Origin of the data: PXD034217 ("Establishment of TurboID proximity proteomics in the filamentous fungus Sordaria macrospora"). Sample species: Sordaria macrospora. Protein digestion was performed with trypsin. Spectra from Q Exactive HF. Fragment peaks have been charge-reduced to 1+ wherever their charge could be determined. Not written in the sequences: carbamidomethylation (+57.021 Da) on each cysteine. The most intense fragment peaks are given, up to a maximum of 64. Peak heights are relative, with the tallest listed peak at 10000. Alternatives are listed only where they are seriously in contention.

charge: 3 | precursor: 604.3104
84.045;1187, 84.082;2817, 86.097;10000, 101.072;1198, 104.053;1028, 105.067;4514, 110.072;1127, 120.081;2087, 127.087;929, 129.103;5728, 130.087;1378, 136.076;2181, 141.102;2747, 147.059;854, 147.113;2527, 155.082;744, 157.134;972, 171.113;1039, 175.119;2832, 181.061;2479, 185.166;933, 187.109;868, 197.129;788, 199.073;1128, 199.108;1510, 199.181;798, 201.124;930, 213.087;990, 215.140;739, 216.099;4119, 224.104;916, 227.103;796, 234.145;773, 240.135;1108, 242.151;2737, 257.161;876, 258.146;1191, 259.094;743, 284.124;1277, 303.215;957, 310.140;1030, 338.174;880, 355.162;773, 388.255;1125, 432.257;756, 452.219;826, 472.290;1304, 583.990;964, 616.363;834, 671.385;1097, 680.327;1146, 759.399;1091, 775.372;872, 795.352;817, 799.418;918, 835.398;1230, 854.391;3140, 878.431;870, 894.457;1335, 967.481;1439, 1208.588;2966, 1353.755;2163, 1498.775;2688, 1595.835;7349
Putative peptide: SQPPDAALDDGKLDLQK
Estimated probability: 0.90
Could also be: none close
Molecular formula: C77H127N21O29
Matched intensity: 43%
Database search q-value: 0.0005
Protein: Uncharacterized protein (SMACR_01372, A0A8S8ZR25)
Location: 139-155
Species: Sordaria macrospora
Precursor neutral mass: 1809.909 Da
Residues whose order the peaks leave open: S1-Q2, P4-K12, L13-D14, L15-Q16
Assignments:
147.113	y1
388.255	y3
616.363	y5
1498.775	y14
1595.835	y15
216.099	b2
129.103	y1-18
130.087	y1-17
257.161	y2-18
258.146	y2-17
199.073	b2-17
284.124	PDA internal
310.140	PPD internal
355.162	PDAA internal
84.045	Q-17 immonium
84.082	K-17 immonium
86.097	L/I immonium
101.072	Q immonium